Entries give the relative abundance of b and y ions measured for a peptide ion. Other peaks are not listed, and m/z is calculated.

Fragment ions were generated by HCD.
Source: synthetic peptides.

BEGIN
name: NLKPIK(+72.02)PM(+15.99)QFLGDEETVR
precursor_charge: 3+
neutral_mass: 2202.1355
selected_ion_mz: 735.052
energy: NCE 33
mass | I [%] | ion
175.119 | 56 | y1
228.134 | 43 | b2
375.235 | 17 | y3
566.366 | 7 | b5
633.320 | 33 | y5
766.482 | 22 | b6
805.369 | 77 | y7
918.453 | 100 | y8
1065.521 | 27 | y9
1193.580 | 21 | y10
END

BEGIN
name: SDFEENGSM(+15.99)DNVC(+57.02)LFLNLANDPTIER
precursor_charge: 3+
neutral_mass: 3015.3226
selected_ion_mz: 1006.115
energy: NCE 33
mass | I [%] | ion
175.119 | 42 | y1
479.177 | 11 | b4
608.220 | 10 | b5
615.346 | 100 | y5
730.373 | 10 | y6
844.416 | 21 | y7
915.453 | 57 | y8
944.983 | 12 | y16²⁺
1028.537 | 24 | y9
1142.580 | 25 | y10
1255.664 | 13 | y11
1402.733 | 8 | y12
END

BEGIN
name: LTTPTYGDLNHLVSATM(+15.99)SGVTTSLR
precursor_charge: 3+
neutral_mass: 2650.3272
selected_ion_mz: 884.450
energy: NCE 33
mass | I [%] | ion
175.119 | 60 | y1
215.139 | 40 | b2
288.203 | 11 | y2
375.235 | 16 | y3
476.283 | 26 | y4
577.330 | 45 | y5
676.399 | 13 | y6
733.420 | 61 | y7
788.412 | 13 | y15²⁺
820.452 | 85 | y8
967.488 | 33 | y9
987.999 | 14 | y19²⁺
1038.009 | 16 | b20²⁺
1068.535 | 36 | y10
1069.531 | 38 | y20²⁺
1088.533 | 14 | b21²⁺
1120.055 | 24 | y21²⁺
1139.573 | 23 | y11
1168.581 | 47 | y22²⁺
1226.604 | 100 | y12
1325.673 | 67 | y13
1326.669 | 39 | b12
1438.757 | 21 | y14
1575.816 | 14 | y15
END

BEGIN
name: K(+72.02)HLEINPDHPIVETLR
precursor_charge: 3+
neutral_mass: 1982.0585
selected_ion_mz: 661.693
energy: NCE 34
mass | I [%] | ion
175.119 | 9 | y1
288.203 | 1 | y2
338.182 | 56 | b2
389.251 | 6 | y3
404.222 | 1 | b6²⁺
414.253 | 12 | y7²⁺
451.266 | 14 | b3
482.782 | 8 | y8²⁺
518.293 | 7 | y4
540.296 | 2 | y9²⁺
578.791 | 9 | b9²⁺
580.309 | 15 | b4
588.822 | 11 | y10²⁺
617.362 | 24 | y5
645.844 | 6 | y11²⁺
683.859 | 1 | b11²⁺
693.393 | 12 | b5
702.386 | 3 | y12²⁺
730.446 | 13 | y6
733.394 | 1 | b12²⁺
766.907 | 5 | y13²⁺
807.436 | 18 | b6
823.449 | 11 | y14²⁺
827.499 | 100 | y7
891.979 | 1 | y15²⁺
904.489 | 1 | b7
964.557 | 15 | y8
1019.516 | 20 | b8
1079.584 | 3 | y9
1156.575 | 4 | b9
1176.637 | 11 | y10
1290.680 | 2 | y11
1403.764 | 1 | y12
END

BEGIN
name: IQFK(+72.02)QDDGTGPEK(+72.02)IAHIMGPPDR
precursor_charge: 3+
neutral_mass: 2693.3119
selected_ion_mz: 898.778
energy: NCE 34
mass | I [%] | ion
175.119 | 64 | y1
242.150 | 100 | b2
389.218 | 18 | b3
484.251 | 30 | y4
541.273 | 46 | y5
589.334 | 7 | b4
630.299 | 5 | b11²⁺
672.313 | 54 | y6
766.898 | 10 | y13²⁺
785.397 | 39 | y7
795.409 | 15 | y14²⁺
874.443 | 18 | y16²⁺
922.456 | 49 | y8
931.957 | 11 | y17²⁺
989.470 | 17 | y18²⁺
993.493 | 63 | y9
1053.500 | 13 | y19²⁺
1106.578 | 38 | y10
1153.558 | 15 | y20²⁺
1154.568 | 12 | b20²⁺
1227.092 | 12 | y21²⁺
1306.694 | 14 | y11
1532.789 | 13 | y13
1589.810 | 14 | y14
END

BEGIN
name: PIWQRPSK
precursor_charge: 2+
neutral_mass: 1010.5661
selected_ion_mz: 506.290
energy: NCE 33
mass | I [%] | ion
147.113 | 2 | y1
211.144 | 17 | b2
234.145 | 1 | y2
331.198 | 4 | y3
341.195 | 1 | b5²⁺
389.722 | 1 | b6²⁺
397.223 | 2 | b3
401.222 | 7 | y6²⁺
433.238 | 1 | b7²⁺
457.764 | 5 | y7²⁺
487.299 | 5 | y4
525.282 | 1 | b4
615.357 | 17 | y5
681.383 | 2 | b5
801.437 | 100 | y6
865.468 | 1 | b7
914.521 | 26 | y7
END

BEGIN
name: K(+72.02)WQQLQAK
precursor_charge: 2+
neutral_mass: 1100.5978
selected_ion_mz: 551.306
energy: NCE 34
mass | I [%] | ion
147.113 | 41 | y1
218.150 | 60 | y2
230.150 | 1 | y4²⁺
294.179 | 2 | y5²⁺
322.164 | 2 | b4²⁺
346.208 | 29 | y3
387.203 | 55 | b2
442.735 | 2 | b6²⁺
459.293 | 40 | y4
478.253 | 1 | b7²⁺
515.261 | 23 | b3
587.351 | 36 | y5
643.320 | 26 | b4
715.410 | 100 | y6
756.404 | 8 | b5
884.462 | 11 | b6
901.489 | 70 | y7
955.500 | 3 | b7
END

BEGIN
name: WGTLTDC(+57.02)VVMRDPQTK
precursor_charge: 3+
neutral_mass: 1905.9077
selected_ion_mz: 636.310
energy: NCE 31
mass | I [%] | ion
147.113 | 25 | y1
237.140 | 1 | y4²⁺
244.108 | 18 | b2
248.160 | 21 | y2
345.156 | 13 | b3
438.224 | 6 | y7²⁺
473.272 | 100 | y4
487.758 | 4 | y8²⁺
537.292 | 1 | y9²⁺
559.287 | 1 | b5
588.299 | 3 | y5
617.308 | 20 | y10²⁺
674.821 | 12 | y11²⁺
725.345 | 37 | y12²⁺
744.400 | 8 | y6
766.355 | 2 | b13²⁺
781.887 | 20 | y13²⁺
832.411 | 13 | y14²⁺
834.345 | 1 | b7
860.921 | 27 | y15²⁺
875.440 | 12 | y7
974.509 | 10 | y8
1073.577 | 1 | y9
1233.608 | 2 | y10
1319.624 | 1 | b11
1449.682 | 1 | y12
END

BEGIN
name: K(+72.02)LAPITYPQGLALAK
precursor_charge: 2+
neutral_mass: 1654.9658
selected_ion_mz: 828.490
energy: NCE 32
mass | I [%] | ion
147.113 | 11 | y1
218.150 | 7 | y2
314.207 | 51 | b2
331.234 | 5 | y3
385.245 | 100 | b3
399.248 | 1 | y8²⁺
402.271 | 7 | y4
480.779 | 1 | y9²⁺
482.297 | 4 | b4
515.355 | 1 | y5
572.377 | 5 | y6
595.381 | 2 | b5
627.858 | 1 | b11²⁺
636.372 | 7 | y12²⁺
663.377 | 1 | b12²⁺
671.890 | 5 | y13²⁺
696.429 | 2 | b6
700.435 | 2 | y7
755.437 | 1 | b14²⁺
797.488 | 52 | y8
859.492 | 1 | b7
960.551 | 16 | y9
1061.599 | 25 | y10
1084.604 | 1 | b9
1174.683 | 3 | y11
1254.709 | 1 | b11
1271.736 | 47 | y12
1325.746 | 1 | b12
1342.773 | 13 | y13
1455.857 | 1 | y14
1509.868 | 1 | b14
END

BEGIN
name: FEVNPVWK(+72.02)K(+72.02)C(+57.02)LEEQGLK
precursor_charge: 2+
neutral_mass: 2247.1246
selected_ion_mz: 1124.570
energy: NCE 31
mass | I [%] | ion
147.113 | 14 | y1
260.197 | 3 | y2
277.118 | 100 | b2
317.218 | 45 | y3
376.187 | 25 | b3
445.277 | 10 | y4
490.230 | 24 | b4
574.320 | 20 | y5
587.282 | 6 | b5
686.351 | 19 | b6
716.850 | 4 | b10²⁺
816.446 | 19 | y7
END

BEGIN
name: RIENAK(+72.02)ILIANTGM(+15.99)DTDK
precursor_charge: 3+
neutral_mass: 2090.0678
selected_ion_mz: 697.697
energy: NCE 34
mass | I [%] | ion
147.113 | 17 | y1
363.187 | 13 | y3
392.719 | 33 | b6²⁺
449.261 | 18 | b7²⁺
478.214 | 12 | y4
505.803 | 9 | b8²⁺
513.278 | 6 | b4
584.315 | 17 | b5
625.250 | 6 | y5
682.271 | 26 | y6
754.387 | 14 | y13²⁺
783.319 | 18 | y7
784.431 | 81 | b6
897.362 | 36 | y8
897.515 | 100 | b7
911.449 | 6 | y16²⁺
968.399 | 50 | y9
1010.599 | 76 | b8
1081.483 | 22 | y10
1123.683 | 14 | b9
1194.567 | 10 | y11
1194.720 | 6 | b10
END

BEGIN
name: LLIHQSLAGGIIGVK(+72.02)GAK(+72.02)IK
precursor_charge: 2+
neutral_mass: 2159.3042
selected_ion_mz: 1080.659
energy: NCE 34
mass | I [%] | ion
147.113 | 18 | y1
227.175 | 48 | b2
260.197 | 37 | y2
460.313 | 57 | y3
477.318 | 64 | b4
495.790 | 8 | b10²⁺
531.350 | 27 | y4
588.372 | 85 | y5
605.377 | 63 | b5
692.409 | 34 | b6
788.488 | 100 | y6
805.493 | 23 | b7
876.530 | 38 | b8
887.556 | 17 | y7
911.033 | 16 | y17²⁺
933.552 | 13 | b9
944.578 | 79 | y8
990.573 | 33 | b10
1057.662 | 50 | y9
1103.657 | 20 | b11
1216.741 | 17 | b12
1227.767 | 11 | y11
1273.763 | 10 | b13
1284.789 | 45 | y12
1355.826 | 45 | y13
1372.831 | 17 | b14
1555.942 | 48 | y15
1684.000 | 13 | y16
END